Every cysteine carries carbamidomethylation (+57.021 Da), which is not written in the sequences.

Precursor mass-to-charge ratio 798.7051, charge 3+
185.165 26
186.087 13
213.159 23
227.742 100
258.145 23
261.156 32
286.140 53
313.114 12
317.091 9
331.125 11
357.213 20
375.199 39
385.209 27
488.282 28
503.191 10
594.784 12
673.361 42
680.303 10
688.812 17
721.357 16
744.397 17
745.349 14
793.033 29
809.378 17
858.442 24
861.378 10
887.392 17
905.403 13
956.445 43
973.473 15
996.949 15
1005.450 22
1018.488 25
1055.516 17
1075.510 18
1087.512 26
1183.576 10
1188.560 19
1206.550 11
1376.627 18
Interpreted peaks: b3 = 286.140, y9-NH3 = 956.445, y6 = 673.361, y3 = 375.199, y2 = 261.156, precursor-NH3+++ = 793.033, y4 = 488.282, b4 = 385.209, y10 = 1087.512, int(LV-CO) = 185.165, b10 = 1018.488, y8 = 858.442, int(LV) = 213.159, a3 = 258.145, y19++ = 1005.450, a4 = 357.213, y11 = 1188.560, y13 = 1376.627, b11 = 1075.510, y7 = 744.397, y13++ = 688.812, b9-H2O = 887.392, y19-NH3++ = 996.949, y9 = 973.473, y14++ = 745.349, b9 = 905.403, int(NA) = 186.087, y11++ = 594.784, int(TND-H2O) = 313.114, b12 = 1206.550, int(TND) = 331.125, y13-NH3++ = 680.303
Best candidate: N[Deamidated]GLVSSCSVIGMTNDNAGQLNNK 0.98
Theoretical neutral mass: 2393.0951 Da
Mass error: -0.7 ppm
Matched intensity: 79%
Bond coverage: 14 of 22
Measured neutral mass: 2393.093 Da
Order not fixed by the main ion series: N1-L3, S5-V9, G18-Q19, N22-K23

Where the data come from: Peptides were generated by digestion with trypsin. The fragmentation method was HCD.